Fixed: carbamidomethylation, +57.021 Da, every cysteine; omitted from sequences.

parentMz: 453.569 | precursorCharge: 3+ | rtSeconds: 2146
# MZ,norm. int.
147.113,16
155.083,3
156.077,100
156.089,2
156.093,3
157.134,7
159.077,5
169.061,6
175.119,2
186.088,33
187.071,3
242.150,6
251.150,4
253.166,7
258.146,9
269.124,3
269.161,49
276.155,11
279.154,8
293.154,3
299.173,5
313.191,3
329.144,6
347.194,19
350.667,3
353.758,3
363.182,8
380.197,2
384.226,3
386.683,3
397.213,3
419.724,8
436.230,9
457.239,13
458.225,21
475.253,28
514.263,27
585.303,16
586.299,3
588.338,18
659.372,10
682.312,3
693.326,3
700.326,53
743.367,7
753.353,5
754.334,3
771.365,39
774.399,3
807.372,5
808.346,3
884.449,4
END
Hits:
* LREDADALQAEK | confident
Mods: none
Species: Ramazzottius varieornatus
Neutral mass: 1357.685 Da
Order not shown by the fragments: L1-D4
Peak annotations:
700.33 b6
771.37 b7
475.25 y4
514.26 b4
458.23 y4-NH3
347.19 y3
588.34 y5
147.11 y1
585.30 b5
457.24 y4-H2O
276.16 y2
659.37 y6
258.15 y2-H2O
743.37 a7
253.17 b2-NH3
242.15 internal LQ
329.14 internal QAE
159.08 internal DA-CO
753.35 b7-H2O
884.45 b8
754.33 b7-NH3
187.07 internal DA
293.15 b5(2+)
350.67 b6(2+)
774.40 y7
384.23 internal ALQA
682.31 b6-H2O

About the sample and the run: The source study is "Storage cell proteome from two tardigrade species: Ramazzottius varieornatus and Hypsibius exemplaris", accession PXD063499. Species listed for the study: Ramazzottius varieornatus and Hypsibius exemplaris. Experimental condition: material: storage cells; treatment: starved 48 h. The enzyme used for digestion was trypsin. The mass spectrometer used was Orbitrap Exploris 480, with HCD as the fragmentation method.